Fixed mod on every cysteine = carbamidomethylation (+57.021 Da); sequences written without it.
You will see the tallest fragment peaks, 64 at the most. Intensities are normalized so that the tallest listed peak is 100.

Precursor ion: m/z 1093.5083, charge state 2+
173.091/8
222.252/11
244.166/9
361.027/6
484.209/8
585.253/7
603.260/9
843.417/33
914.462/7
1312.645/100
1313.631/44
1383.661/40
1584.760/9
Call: TAEETAAEAPATEAPASGSEAPK
Match probability: 90%
Not ruled out: none
PTMs: none; Molecular formula: C90H144N24O39; Precursor mass error: -0.1 ppm; Bond coverage: 7 of 22; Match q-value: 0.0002; Residues whose order the peaks leave open: T1-A2, E3-A6, A7-E8, P10-E13, P15-A21, P22-K23
Fragment ions:
1312.645: y14
1383.661: y15
843.417: y9
244.166: y2
603.260: b6
173.091: b2
914.462: y10
585.253: b6-H2O

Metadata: The sample derives from Verticillium dahliae JR2. Recorded for this sample: strain: JR2; material: mycelium; medium: potato dextrose medium; time: 72 h growth; extract: GFP-Trap affinity pull-down. The proteins were cleaved with trypsin. Tandem mass spectra were obtained on Q Exactive HF. Fragment m/z values are singly charged equivalents where a charge could be assigned, and as recorded otherwise.